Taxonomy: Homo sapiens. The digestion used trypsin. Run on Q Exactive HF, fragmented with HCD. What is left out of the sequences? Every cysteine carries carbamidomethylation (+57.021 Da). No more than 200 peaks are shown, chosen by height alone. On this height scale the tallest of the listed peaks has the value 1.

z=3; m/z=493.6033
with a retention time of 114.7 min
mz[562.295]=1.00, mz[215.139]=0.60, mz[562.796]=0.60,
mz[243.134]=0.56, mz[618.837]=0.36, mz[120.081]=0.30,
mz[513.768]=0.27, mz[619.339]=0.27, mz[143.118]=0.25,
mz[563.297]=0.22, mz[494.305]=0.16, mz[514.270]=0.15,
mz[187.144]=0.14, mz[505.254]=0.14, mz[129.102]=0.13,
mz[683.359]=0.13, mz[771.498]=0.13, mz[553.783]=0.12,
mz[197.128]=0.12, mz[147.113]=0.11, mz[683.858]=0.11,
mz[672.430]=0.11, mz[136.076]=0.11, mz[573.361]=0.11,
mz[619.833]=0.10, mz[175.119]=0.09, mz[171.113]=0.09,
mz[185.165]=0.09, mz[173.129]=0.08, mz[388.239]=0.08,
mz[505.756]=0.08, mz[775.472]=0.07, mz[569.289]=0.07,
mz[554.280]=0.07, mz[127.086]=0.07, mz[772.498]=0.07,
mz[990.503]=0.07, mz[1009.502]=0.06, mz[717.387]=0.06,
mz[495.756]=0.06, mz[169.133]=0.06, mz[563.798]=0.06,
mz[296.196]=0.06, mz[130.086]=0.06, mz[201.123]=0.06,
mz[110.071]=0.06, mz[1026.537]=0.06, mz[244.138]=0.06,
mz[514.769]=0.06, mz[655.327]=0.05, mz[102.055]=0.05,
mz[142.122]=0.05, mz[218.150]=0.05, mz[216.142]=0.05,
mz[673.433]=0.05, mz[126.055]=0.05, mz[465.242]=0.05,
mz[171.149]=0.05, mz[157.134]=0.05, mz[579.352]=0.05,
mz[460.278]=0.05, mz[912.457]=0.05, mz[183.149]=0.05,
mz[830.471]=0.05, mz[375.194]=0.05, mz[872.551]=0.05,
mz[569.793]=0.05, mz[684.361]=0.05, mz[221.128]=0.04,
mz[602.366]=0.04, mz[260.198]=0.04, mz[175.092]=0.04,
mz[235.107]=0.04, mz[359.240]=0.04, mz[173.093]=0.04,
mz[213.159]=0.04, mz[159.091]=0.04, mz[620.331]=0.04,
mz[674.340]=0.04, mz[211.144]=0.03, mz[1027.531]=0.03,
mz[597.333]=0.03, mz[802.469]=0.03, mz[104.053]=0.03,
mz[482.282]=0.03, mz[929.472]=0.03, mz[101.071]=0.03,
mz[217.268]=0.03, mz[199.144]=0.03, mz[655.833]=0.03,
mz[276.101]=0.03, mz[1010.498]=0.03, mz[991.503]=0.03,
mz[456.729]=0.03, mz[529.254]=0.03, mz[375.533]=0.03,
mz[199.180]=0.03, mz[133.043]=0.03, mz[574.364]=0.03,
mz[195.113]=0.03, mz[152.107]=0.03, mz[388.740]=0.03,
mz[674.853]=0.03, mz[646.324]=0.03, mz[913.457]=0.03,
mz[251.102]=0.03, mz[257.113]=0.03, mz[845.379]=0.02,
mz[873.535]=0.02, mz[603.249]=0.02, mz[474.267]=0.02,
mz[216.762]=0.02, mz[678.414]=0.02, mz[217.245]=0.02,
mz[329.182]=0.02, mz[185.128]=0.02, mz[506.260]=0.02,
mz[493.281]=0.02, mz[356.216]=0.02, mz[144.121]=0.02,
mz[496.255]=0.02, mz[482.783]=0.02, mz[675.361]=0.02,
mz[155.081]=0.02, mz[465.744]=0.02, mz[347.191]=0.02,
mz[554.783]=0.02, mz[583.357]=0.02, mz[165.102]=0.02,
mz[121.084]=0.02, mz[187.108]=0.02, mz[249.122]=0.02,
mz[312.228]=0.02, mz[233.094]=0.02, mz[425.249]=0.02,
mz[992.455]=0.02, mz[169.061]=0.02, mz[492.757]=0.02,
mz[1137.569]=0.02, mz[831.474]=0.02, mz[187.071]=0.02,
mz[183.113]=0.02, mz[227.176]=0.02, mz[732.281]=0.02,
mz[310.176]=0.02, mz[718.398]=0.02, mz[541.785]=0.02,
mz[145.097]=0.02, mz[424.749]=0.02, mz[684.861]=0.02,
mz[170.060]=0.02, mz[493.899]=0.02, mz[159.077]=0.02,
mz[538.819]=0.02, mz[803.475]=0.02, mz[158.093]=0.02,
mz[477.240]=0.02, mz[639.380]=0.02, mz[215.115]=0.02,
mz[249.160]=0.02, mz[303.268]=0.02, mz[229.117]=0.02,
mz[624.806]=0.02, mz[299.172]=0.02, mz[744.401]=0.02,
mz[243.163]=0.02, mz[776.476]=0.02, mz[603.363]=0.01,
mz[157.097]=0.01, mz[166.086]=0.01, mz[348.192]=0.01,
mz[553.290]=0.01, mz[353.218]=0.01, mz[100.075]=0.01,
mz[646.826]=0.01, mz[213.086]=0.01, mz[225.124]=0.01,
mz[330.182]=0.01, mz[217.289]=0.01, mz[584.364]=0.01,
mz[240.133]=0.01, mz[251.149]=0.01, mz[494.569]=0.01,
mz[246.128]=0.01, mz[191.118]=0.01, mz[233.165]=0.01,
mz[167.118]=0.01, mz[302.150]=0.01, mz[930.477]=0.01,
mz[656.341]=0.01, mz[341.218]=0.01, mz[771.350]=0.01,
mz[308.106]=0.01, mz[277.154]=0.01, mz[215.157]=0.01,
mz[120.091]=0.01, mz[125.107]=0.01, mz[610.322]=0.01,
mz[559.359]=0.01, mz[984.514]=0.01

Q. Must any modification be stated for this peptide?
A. No reportable modification.

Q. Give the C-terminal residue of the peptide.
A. It is cysteine (C).

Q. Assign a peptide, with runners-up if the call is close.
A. LEIPPPFRPRPC
ID confidence: 99%
Could also be: none in contention

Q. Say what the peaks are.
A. 276.10 = y2+, 529.25 = y4+, 929.47 = y7+, 465.24 = y7++, 1026.54 = y8+, 513.77 = y8++, 562.30 = y9++, 618.84 = y10++, 683.36 = y11++, 243.13 = b2+, 356.22 = b3+, 912.46 = y7-NH3+, 456.73 = y7-NH3++, 1009.50 = y8-NH3+, 505.25 = y8-NH3++, 553.78 = y9-NH3++, 610.32 = y10-NH3++, 225.12 = b2-H2O+, 215.14 = a2+, 167.12 = int PP-CO, 183.15 = int IP-CO, 195.11 = int PP, 211.14 = int IP, 102.06 = Imm-E, 120.08 = Imm-F, 133.04 = Imm-C(cam), 121.08 = Imm-F isotope, 216.14 = a2+ isotope, 244.14 = b2+ isotope, 465.74 = y7++ isotope, 505.76 = y8-NH3++ isotope, 506.26 = y8-NH3++ 2nd isotope, 514.27 = y8++ isotope, 514.77 = y8++ 2nd isotope, 554.28 = y9-NH3++ isotope, 554.78 = y9-NH3++ 2nd isotope, 562.80 = y9++ isotope, 563.30 = y9++ 2nd isotope, 563.80 = y9++ 3rd isotope, 619.34 = y10++ isotope, 683.86 = y11++ isotope, 684.36 = y11++ 2nd isotope, 684.86 = y11++ 3rd isotope, 913.46 = y7-NH3+ isotope, 930.48 = y7+ isotope, 1010.50 = y8-NH3+ isotope, 1027.53 = y8+ isotope

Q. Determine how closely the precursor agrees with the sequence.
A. +1.1 ppm, based on a calculated m/z of 493.6027.

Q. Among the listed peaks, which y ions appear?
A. y2, y4, y7, y8, y9, y10 and y11.